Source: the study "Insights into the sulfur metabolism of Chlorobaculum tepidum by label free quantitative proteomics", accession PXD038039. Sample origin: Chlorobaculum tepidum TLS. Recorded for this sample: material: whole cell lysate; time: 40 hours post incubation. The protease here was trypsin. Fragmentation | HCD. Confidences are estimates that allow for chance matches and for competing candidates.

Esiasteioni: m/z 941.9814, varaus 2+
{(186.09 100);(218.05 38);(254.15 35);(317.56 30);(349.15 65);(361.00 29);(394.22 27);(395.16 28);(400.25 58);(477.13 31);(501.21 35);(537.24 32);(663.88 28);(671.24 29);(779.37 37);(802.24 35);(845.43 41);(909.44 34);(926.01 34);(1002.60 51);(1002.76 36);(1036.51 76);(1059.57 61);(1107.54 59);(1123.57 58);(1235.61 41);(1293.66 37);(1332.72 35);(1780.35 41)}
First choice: GQYLQGITISSTM[Oxidation]SPGVK
Confidence in the match: probable, 90%
Close rivals: none
Modified residues: oxidation on M13; Monoisotopic mass: 1881.9506 Da; Mass error: -1.3 ppm; Share of listed intensity explained: 39%; From protein: Large ribosomal subunit protein uL1 (rplA, Q8KG18); Species: Chlorobaculum tepidum; Observed mass: 1881.948 Da
Assignments: b2 = 186.09 | internal-PGV = 254.15 | b3 = 349.15 | y4 = 400.25 | y9-CH4SO = 845.43 | y9 = 909.44 | y11-CH4SO = 1059.57 | y11 = 1123.57 | y13 = 1293.66